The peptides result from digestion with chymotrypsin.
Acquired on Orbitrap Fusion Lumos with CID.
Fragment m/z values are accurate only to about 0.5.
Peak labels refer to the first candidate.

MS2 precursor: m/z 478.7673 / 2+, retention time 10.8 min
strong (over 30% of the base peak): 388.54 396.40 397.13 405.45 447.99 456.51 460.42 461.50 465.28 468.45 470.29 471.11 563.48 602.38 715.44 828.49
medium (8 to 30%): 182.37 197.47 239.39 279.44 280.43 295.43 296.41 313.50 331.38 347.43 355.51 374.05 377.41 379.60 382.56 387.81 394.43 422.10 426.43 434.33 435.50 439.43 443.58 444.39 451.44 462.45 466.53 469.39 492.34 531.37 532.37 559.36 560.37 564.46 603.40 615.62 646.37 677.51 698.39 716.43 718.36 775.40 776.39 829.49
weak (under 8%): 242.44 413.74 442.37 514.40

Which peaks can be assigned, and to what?
| m/z | ion |
|---|---|
| 531.37 | y4 |
| 602.38 | y5 |
| 715.44 | y6 |
| 828.49 | y7 |
| 242.44 | b2 |
| 355.51 | b3 |
| 426.43 | b4 |
| 563.48 | b5 |
| 677.51 | b6 |
| 396.40 | b7++ |
| 514.40 | y4-NH3 |
| 698.39 | y6-NH3 |
| 532.37 | y4 isotope |
| 564.46 | b5 isotope |
| 603.40 | y5 isotope |
| 716.43 | y6 isotope |
| 829.49 | y7 isotope |

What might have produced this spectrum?
KILAHNNF
Estimated confidence: 0.99
Next best: none in contention

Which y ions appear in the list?
y4, y5, y6 and y7.

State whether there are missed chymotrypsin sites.
It contains 1, located after L3.

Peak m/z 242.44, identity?
mz=242.44; ion=b2; description=the first 2 residues (KI), charge 1+

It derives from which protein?
Insulin-like growth factor 2 mRNA-binding protein 1 (IGF2BP1, Q9NZI8), residues 280 to 287; it is shared, with other genes numbering 1.